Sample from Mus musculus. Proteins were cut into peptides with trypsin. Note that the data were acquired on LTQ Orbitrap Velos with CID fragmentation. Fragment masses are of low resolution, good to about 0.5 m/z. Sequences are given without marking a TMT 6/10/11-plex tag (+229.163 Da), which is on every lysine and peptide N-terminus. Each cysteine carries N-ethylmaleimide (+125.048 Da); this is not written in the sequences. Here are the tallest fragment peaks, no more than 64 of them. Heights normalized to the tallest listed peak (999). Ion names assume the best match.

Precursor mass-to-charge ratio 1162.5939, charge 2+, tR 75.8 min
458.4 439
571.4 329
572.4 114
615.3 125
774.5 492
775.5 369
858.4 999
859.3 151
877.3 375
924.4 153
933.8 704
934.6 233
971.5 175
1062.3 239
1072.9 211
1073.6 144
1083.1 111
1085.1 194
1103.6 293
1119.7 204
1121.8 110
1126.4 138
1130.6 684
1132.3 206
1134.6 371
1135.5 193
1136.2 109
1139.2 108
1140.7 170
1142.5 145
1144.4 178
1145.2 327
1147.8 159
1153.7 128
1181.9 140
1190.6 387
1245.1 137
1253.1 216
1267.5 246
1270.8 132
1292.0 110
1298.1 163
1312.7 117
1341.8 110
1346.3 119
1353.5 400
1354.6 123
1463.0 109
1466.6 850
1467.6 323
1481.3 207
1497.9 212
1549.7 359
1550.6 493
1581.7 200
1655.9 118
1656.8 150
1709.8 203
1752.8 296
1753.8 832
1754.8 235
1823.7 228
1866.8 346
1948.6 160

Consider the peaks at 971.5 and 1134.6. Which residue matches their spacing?
Taking the difference yields 163.1, in agreement with tyrosine (Y), residue mass 163.1.

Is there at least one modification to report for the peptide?
Nope.

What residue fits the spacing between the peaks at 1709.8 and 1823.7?
A gap of 113.9 fits asparagine (N), residue mass 114.0.

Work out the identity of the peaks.
b4	615.3
b7	858.4
b7 M+1	859.3
b8	971.5
y6	1103.6
b9	1134.6
b9 M+1	1135.5
p-H2O++	1153.7
y7	1190.6
y8	1353.5
y8 M+1	1354.6
y9	1466.6
y9 M+1	1467.6
y10	1581.7
y12	1709.8
y13	1823.7

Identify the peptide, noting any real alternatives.
ASLNGADIYSGCCTLK
Confidence in the match: 0.99

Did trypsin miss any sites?
Zero missed sites.

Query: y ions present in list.
y6, y7, y8, y9, y10, y12 and y13.

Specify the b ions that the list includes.
b4, b7, b8 and b9.

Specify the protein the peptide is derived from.
Heterogeneous nuclear ribonucleoprotein L (Hnrnpl, Q8R081), residues 246 to 261.